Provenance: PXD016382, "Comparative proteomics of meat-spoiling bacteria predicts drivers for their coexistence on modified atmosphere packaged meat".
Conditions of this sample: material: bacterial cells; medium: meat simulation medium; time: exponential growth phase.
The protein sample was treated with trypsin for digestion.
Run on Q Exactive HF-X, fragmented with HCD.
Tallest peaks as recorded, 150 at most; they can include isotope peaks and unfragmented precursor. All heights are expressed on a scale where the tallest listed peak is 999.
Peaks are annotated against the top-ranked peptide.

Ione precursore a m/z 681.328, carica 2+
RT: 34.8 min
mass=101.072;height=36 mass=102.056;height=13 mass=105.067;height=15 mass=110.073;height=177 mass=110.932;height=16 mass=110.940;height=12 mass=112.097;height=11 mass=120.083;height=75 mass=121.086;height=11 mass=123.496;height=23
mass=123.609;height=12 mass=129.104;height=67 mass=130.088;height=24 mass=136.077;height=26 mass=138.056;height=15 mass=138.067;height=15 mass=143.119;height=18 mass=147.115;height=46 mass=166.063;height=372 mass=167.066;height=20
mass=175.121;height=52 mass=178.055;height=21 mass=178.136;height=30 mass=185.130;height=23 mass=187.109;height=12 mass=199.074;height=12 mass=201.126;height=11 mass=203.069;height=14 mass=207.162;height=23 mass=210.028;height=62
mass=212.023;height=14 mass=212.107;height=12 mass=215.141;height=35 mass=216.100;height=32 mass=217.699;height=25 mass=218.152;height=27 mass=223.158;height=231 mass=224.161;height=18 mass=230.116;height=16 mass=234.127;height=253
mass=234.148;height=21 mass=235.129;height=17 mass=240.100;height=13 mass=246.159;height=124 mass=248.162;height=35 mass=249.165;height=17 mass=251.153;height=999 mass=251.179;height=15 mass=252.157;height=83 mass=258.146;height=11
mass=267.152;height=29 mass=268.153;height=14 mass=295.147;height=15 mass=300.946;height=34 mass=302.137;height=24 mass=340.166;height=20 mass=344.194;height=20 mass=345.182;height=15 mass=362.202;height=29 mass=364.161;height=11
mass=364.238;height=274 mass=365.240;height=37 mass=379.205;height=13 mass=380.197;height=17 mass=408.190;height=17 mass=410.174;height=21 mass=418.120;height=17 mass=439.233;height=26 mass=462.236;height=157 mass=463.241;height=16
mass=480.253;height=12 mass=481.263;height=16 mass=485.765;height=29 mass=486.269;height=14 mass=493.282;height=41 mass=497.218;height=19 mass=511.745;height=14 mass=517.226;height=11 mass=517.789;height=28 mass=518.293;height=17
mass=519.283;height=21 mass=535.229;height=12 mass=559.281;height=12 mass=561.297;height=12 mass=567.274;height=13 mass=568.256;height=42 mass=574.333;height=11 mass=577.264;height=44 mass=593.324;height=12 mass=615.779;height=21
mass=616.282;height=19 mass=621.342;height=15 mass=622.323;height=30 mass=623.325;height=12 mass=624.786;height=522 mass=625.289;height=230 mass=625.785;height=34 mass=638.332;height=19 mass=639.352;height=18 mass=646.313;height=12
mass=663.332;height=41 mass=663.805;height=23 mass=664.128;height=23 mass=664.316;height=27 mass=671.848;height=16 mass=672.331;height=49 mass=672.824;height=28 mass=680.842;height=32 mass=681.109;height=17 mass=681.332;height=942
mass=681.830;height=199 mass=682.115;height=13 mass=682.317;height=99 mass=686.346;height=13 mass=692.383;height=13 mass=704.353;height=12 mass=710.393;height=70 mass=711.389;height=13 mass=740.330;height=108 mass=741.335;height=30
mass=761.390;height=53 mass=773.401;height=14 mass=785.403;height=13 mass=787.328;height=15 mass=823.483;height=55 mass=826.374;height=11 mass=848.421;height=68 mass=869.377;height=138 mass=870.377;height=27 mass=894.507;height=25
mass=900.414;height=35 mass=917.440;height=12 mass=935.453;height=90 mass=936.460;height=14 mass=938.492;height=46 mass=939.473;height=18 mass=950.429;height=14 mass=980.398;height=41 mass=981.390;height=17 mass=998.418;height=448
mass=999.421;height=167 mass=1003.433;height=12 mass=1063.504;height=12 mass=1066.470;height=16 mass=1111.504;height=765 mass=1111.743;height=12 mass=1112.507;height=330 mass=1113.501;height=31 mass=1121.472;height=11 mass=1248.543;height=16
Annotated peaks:
b2 251.153
precursor++ 681.332
y9 1111.504
y10++ 624.786
y8 998.418
y9 isotope 1112.507
b3 364.238
a2 223.158
y10++ isotope 625.289
precursor++ isotope 681.830
immonium H 110.073
y8 isotope 999.421
y4 462.236
y7 869.377
y2 246.159
y6 740.330
b2 isotope 252.157
y1 175.121
y5 577.264
b4 493.282
y8-H2O 980.398
b3 isotope 365.240
b7 900.414
y10++ 2nd isotope 625.785
y9 2nd isotope 1113.501
b5 622.323
y6 isotope 741.335
y7 isotope 870.377
immonium Y 136.077
y10-H2O++ 615.779
y10-H2O++ isotope 616.282
a2 isotope 224.161
int. HIE 380.197
y4 isotope 463.241
int. DS 203.069
immonium E 102.056
b5 isotope 623.325
Peptide call: IHIEEYDSEAR, 99%
Modifications: none
Elemental formula: C58H88N16O22
Theoretical neutral mass: 1360.6259 Da
Measured neutral mass: 1360.641 Da
Specificity: one end was not made by the enzyme
Order taken from the database: S8-E9